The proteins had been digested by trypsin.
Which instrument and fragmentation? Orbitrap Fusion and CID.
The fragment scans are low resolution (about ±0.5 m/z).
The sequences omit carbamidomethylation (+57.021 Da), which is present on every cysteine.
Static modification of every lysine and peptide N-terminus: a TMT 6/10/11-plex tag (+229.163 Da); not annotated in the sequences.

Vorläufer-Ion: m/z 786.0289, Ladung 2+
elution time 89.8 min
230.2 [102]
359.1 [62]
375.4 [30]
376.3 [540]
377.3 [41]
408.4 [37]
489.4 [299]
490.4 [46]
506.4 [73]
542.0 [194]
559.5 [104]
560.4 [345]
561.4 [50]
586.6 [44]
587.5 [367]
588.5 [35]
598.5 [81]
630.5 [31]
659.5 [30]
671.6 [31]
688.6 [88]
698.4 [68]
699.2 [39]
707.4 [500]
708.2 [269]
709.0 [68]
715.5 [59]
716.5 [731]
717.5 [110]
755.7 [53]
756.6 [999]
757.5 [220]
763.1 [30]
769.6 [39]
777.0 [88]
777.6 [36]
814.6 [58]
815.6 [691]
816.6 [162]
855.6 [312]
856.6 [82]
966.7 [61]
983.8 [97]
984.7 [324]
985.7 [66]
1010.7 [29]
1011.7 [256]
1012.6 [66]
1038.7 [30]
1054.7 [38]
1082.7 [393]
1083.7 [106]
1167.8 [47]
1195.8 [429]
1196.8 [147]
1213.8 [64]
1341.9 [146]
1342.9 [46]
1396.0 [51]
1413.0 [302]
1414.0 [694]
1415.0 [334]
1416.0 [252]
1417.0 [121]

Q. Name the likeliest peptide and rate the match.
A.
1) KEVPVAIK (0.99)

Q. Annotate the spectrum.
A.
ion	m/z
y1	376.3
y1 isotope	377.3
y2	489.4
y2 isotope	490.4
b5++	506.4
b6++	542.0
a1	559.5
y3	560.4
y3 isotope	561.4
b1	587.5
b1 isotope	588.5
b7++	598.5
y4	659.5
a2	688.6
b2-H2O	698.4
b2	716.5
b2 isotope	717.5
y5	756.6
y5 isotope	757.5
parent-H2O++	777.0
b3	815.6
b3 isotope	816.6
y6	855.6
y6 isotope	856.6
y7-H2O	966.7
a5	983.8
y7	984.7
y7 isotope	985.7
b5	1011.7
b5 isotope	1012.6
a6	1054.7
b6	1082.7
b6 isotope	1083.7
a7	1167.8
b7	1195.8
b7 isotope	1196.8

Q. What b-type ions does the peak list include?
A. b1, b2, b3, b5, b6 and b7.